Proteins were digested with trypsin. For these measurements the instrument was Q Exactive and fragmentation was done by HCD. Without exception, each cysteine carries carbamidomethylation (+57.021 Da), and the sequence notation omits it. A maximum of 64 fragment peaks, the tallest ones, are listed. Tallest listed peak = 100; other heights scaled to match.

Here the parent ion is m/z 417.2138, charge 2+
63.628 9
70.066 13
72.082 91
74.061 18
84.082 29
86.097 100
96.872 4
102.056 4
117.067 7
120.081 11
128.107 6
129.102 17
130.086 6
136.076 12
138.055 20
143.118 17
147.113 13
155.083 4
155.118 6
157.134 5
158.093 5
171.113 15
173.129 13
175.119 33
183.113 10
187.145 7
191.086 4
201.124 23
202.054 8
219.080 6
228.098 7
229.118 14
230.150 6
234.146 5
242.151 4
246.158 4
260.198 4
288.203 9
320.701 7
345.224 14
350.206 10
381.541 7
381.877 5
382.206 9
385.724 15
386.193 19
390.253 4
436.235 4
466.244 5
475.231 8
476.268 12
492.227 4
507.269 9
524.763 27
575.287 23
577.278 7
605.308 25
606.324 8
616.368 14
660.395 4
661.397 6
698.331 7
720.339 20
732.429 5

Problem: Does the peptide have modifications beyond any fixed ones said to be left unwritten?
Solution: No.

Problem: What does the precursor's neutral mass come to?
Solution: 832.413 Da; that is (m/z − 1.00728) times 2.

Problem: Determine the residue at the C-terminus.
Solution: R (arginine).

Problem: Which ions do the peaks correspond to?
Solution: 72.082 = immonium V, 86.097 = immonium L/I, 102.056 = immonium E, 143.118 = internal VA-CO, 158.093 = y1-NH3, 171.113 = internal VA, 175.119 = y1, 201.124 = a2, 229.118 = b2, 246.158 = y2, 345.224 = y3, 476.268 = y4, 605.308 = y5, 720.339 = y6

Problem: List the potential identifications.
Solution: LDEMVAR
ID confidence: 99%

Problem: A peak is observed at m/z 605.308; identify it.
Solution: That peak, m/z 605.308, is y5: the last 5 residues (EMVAR), charge 1+.